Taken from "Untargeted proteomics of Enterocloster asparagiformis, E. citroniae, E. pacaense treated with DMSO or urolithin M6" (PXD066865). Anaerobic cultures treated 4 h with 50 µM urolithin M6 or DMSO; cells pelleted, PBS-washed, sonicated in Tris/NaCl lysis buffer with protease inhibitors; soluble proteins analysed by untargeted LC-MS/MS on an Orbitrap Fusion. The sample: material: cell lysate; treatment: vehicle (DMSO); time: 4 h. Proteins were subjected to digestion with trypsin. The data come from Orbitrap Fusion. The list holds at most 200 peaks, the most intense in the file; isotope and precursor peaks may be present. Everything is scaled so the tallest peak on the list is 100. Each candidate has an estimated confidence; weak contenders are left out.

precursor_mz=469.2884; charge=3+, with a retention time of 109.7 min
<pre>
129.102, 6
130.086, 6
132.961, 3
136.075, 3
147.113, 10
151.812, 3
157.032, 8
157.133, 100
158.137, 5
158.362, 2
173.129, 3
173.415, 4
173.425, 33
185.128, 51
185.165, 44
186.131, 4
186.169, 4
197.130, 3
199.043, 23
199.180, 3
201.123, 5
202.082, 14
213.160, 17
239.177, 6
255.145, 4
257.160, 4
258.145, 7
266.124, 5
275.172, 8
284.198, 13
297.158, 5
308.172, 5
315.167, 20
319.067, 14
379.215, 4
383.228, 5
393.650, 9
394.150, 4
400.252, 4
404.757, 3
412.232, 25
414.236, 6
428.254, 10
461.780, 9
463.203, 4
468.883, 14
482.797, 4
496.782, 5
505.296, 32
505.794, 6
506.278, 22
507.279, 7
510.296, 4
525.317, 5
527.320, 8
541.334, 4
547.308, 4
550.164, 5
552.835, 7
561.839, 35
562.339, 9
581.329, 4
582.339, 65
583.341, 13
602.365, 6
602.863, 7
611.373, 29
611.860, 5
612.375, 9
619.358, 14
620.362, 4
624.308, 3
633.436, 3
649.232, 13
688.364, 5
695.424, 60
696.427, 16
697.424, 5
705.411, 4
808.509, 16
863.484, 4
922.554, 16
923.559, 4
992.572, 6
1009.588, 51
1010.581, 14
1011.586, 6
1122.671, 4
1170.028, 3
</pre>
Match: ALVLSNLLGIHQK
P(correct): 98%
Next best: none in contention
Modifications: none
Theoretical neutral mass: 1404.8453 Da
Precursor error: -1.4 ppm
Matched intensity: 71%
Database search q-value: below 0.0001
Measured neutral mass: 1404.843 Da
Order not fixed by the main ion series: A1-L2
Fragment assignments: 129.102: y1-H2O, 130.086: y1-NH3, 147.113: y1, 157.133: a2, 158.137: a2 iso1, 173.129: int LS-CO, 185.128: b2, 185.165: int LV-CO, 186.131: b2 iso1, 186.169: int LV-CO iso1, 201.123: int LS, 202.082: int SN, 213.160: int LV, 257.160: y2-H2O, 258.145: y2-NH3, 275.172: y2, 284.198: b3, 297.158: int LSN-H2O, 308.172: int GIH, 315.167: int LSN, 404.757: y7++, 412.232: y3, 414.236: int VLSN, 428.254: int LSNL, 461.780: y8++, 496.782: y9-NH3++, 505.296: y9++, 505.794: y9++ iso1, 525.317: y4, 552.835: y10-H2O++, 561.839: y10++, 562.339: y10++ iso1, 581.329: b6-NH3, 582.339: y5, 583.341: y5 iso1, 602.365: y11-H2O++, 602.863: y11-NH3++, 611.373: y11++, 695.424: y6, 696.427: y6 iso1, 697.424: y6 iso2, 808.509: y7, 922.554: y8, 923.559: y8 iso1, 1009.588: y9, 1122.671: y10